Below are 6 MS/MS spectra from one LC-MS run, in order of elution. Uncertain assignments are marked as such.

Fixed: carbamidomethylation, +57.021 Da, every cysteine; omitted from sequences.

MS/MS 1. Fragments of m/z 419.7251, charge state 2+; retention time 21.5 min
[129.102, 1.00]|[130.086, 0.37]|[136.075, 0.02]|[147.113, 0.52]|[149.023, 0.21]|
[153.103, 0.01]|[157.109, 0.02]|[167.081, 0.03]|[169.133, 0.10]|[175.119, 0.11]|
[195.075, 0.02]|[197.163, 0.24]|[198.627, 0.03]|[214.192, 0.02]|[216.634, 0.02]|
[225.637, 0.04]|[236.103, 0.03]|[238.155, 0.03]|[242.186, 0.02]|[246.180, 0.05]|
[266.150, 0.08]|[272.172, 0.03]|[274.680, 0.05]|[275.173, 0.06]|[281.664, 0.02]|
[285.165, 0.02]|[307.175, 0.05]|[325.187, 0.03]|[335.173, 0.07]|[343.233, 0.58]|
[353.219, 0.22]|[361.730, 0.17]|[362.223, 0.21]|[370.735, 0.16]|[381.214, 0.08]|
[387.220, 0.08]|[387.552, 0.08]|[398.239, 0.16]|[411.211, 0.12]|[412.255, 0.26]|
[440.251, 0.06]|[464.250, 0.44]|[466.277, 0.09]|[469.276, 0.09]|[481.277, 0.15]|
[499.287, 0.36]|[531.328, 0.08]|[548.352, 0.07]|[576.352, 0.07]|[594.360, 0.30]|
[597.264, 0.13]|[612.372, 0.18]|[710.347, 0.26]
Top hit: KLSS[+79.9663]PVK
Chance of being right: 90%
Could also be: KLS[+79.9663]SPVK, 5%
The peaks do not settle the modification site.
Molecular formula: C34H64N9O13P; Theoretical neutral mass: 837.4361 Da; Precursor error: -0.6 ppm; Protein: DNA (cytosine-5)-methyltransferase 1 (DNMT1, P26358); Residues: 951-957; Protein's organism: Homo sapiens; Order not shown by the fragments: S3-S4
Identified fragments under the best match: y1-H2O 129.102; y3 343.233; y1 147.113; y1-NH3 130.086; y5-H3PO4 499.287; b6-H3PO4 594.360; y6 710.347; y4-H3PO4 412.255; y6-H3PO4 612.372; precursor-H3PO4 2+ 370.735; b4-H3PO4 398.239; y5 597.264; precursor-NH3 2+ 411.211; y2 246.180; b2 242.186; a2 214.192

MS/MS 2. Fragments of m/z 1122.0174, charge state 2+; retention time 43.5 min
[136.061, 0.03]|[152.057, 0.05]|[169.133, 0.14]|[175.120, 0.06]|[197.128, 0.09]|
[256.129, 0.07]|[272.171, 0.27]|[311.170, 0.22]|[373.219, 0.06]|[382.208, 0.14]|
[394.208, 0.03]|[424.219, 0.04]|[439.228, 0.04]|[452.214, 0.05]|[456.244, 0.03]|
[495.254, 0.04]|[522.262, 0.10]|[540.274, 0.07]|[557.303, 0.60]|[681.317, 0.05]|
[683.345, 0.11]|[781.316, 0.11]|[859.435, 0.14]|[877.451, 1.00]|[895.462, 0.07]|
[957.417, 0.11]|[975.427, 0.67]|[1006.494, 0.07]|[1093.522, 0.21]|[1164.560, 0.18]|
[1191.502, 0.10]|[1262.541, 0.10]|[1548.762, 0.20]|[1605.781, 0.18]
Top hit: SAPVNAGPSSLASEPPGS[+79.9663]PSTPR
Chance of being right: 98%
Could also be: none found
Molecular formula: C91H148N27O37P; Theoretical neutral mass: 2242.0267 Da; Precursor error: -2.9 ppm; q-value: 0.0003; Protein: Tonsoku-like protein (TONSL, Q96HA7); Residues: 888-910; Protein's organism: Homo sapiens; Order not shown by the fragments: S1-P3, V4-A6, G7-L11, S13-E14, G17-S18, P19-S20
Identified fragments: y9-H3PO4 877.451; y9 975.427; y5 557.303; y2 272.171; int. PVN 311.170; y11-H3PO4 1093.522; y16-H3PO4 1548.762; y17-H3PO4 1605.781; y12-H3PO4 1164.560; int. PV-CO 169.133; int. APVN 382.208; y9-H2O 957.417; y7-H3PO4 683.345; y7 781.316; y12 1262.541; y11 1191.502; b6-H2O 522.262; int. PV 197.128; b3 256.129; b6 540.274; y10-H3PO4 1006.494; y3 373.219; y1 175.120; b5-NH3 452.214; int. PVNAG 439.228; int. PSSLA 456.244

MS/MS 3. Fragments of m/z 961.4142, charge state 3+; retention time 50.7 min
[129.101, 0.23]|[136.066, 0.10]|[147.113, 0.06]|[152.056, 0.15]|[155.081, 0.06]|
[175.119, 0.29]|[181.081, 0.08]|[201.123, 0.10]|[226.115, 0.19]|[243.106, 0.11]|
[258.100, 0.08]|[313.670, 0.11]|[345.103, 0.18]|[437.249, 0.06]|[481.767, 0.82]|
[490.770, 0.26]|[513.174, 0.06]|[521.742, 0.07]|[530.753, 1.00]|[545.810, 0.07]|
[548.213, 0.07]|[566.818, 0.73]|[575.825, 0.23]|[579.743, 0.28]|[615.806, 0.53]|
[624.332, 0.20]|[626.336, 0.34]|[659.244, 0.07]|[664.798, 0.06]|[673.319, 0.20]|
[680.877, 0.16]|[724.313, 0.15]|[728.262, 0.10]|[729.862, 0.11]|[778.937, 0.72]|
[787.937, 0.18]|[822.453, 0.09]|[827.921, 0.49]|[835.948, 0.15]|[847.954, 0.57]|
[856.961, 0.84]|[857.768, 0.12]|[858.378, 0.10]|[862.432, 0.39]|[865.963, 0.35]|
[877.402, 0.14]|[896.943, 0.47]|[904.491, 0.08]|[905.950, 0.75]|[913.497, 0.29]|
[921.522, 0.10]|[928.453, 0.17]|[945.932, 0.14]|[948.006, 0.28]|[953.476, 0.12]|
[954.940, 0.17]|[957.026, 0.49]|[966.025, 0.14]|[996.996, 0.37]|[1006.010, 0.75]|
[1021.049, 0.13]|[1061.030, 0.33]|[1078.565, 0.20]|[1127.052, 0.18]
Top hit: AGMSSNQSISS[+79.9663]PVLDAVPRT[+79.9663]PS[+79.9663]RER
Chance of being right: 75%
Could also be: AGMSSNQSIS[+79.9663]SPVLDAVPRT[+79.9663]PS[+79.9663]RER, 10%
The peaks do not settle the modification site.
Protein: Serine/arginine repetitive matrix protein 2 (SRRM2, Q9UQ35); Residues: 1394-1418; Protein's organism: Homo sapiens
Identified fragments under the best match: y8-H3PO4 2+ 530.753; y10-H3PO4 2+ 615.806; y14-H3PO4 2+ 827.921; y5-H3PO4 626.336; y1 175.119; y8 2+ 579.743; y11-H3PO4 2+ 673.319; y16-H3PO4 2+ 954.940; y5 724.313; y5-H3PO4 2+ 313.670; y12-H3PO4 2+ 729.862; b9-H2O 858.378; b6 548.213; b7-NH3 659.244; y10 2+ 664.798

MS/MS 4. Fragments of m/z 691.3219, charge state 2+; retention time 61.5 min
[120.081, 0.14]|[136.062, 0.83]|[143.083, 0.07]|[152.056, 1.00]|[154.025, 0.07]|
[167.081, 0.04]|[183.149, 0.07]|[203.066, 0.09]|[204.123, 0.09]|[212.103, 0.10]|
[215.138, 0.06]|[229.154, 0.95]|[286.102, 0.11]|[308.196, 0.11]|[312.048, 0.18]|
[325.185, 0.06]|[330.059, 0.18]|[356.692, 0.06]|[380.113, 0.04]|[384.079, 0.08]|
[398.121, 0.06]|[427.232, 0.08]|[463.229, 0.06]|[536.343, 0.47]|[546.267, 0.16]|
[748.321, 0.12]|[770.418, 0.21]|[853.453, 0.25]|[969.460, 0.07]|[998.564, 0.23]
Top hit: SDT[+79.9663]PEVHPPLPI
Chance of being right: 65%
Could also be: another sequence or form, 35%
Identified fragments: y2 229.154; y5 536.343; y9 998.564; b7-H3PO4 748.321; int. PPL 308.196; b3-H3PO4 286.102; b2 203.066; b3 384.079; int. PEVH 463.229

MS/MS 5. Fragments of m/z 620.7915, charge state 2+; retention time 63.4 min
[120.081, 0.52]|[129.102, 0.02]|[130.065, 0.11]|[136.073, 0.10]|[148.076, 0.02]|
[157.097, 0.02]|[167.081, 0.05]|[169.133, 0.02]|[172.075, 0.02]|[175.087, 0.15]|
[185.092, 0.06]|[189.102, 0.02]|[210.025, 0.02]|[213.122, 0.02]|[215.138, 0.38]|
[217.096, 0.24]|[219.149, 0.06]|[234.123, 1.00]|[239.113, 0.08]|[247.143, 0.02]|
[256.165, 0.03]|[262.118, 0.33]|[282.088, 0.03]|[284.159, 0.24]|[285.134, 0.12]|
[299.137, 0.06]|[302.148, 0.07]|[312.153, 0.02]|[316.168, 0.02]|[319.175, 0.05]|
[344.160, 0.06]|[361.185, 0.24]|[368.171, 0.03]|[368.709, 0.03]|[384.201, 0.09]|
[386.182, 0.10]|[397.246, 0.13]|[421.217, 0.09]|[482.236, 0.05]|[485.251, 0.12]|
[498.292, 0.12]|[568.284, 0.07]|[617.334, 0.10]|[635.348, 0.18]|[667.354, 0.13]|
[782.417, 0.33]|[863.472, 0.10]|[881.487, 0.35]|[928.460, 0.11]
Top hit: NFVFHTLS[+79.9663]PV
Chance of being right: 98%
Could also be: none found
Molecular formula: C56H82N13O17P; Theoretical neutral mass: 1239.5689 Da; Precursor error: -0.4 ppm; Protein: Claspin (CLSPN, Q9HAW4); Residues: 1282-1291; Protein's organism: Homo sapiens; Order not shown by the fragments: N1-F2, F4-S8, P9-V10
Identified fragments: a2 234.123; imm(F) 120.081; y2 215.138; y8-H3PO4 881.487; b2 262.118; y7-H3PO4 782.417; y3-H3PO4 284.159; b3 361.185; y6-H3PO4 635.348; y4-H3PO4 397.246; y5-H3PO4 498.292; int. FH 285.134; int. VFHT 485.251; b8-H3PO4 928.460; int. FHT 386.182; b7-H2O 2+ 421.217; int. VFH 384.201; int. HT 239.113; int. FV-CO 219.149; b3-NH3 344.160; int. FHT-H2O 368.171; int. FV 247.143

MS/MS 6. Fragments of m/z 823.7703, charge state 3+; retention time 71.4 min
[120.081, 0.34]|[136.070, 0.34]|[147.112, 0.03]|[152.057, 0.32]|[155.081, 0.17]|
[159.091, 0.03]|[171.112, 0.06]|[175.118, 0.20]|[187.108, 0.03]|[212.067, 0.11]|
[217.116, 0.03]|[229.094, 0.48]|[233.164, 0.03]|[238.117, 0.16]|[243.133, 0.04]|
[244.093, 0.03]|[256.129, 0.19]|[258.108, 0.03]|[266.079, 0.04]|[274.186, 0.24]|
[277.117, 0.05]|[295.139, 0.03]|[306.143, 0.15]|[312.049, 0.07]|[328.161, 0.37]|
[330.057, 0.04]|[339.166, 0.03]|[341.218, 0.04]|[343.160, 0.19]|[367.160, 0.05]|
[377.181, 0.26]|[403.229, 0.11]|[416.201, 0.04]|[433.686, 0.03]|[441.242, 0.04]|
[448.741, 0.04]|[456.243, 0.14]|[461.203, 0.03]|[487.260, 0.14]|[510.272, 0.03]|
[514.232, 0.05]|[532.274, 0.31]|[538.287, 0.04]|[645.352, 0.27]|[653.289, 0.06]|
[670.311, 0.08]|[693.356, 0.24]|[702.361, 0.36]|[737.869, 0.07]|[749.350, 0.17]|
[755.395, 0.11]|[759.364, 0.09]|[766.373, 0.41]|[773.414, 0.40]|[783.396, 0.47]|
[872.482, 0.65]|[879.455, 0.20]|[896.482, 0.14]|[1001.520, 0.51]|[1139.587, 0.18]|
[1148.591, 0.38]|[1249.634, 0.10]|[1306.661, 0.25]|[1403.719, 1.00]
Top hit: NNVIDNLIVAPGTFEVQIEEVR
Chance of being right: 99%
Could also be: none found
Molecular formula: C109H177N29O36; Theoretical neutral mass: 2468.2911 Da; Precursor error: -0.8 ppm; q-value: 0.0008; Protein: Interleukin enhancer-binding factor 2 (ILF2, Q12905); Residues: 82-103; Protein's organism: Homo sapiens; Order not shown by the fragments: D5-N6
Identified fragments: y12 1403.719; y7 872.482; y8 1001.520; b2 229.094; b7 783.396; b7-NH3 766.373; y6 773.414; y9 1148.591; b3 328.161; y12 2+ 702.361; imm(F) 120.081; y4 532.274; y5 645.352; y11 1306.661; y2 274.186; y12-H2O 2+ 693.356; b8-NH3 879.455; y1 175.118; int. IDN 343.160; int. PGT 256.129; int. PG 155.081; int. PGT-H2O 238.117; int. GTF 306.143; b8 896.482; int. IDNL 456.243; y3 403.229; b2-NH3 212.067; y6-H2O 755.395; y10 1249.634; b6 670.311; y13 2+ 737.869; b6-NH3 653.289; int. VA 171.112; int. FE 277.117; int. NLI 341.218; b4 441.242; int. IE 243.133

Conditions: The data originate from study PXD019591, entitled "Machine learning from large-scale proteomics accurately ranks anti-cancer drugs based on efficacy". Material from Homo sapiens was analysed. Proteomic and phosphoproteomic profiling of a panel of AML, esophageal and hepatocellular carcinoma cell lines, each grown in three independent cultures, to train a machine learning model that ranks anti-cancer drugs by efficacy. Runs are basal profiles without drug treatment. Recorded for this sample: material: cancer cell line. Proteolysis: trypsin. Spectra from Q Exactive Plus.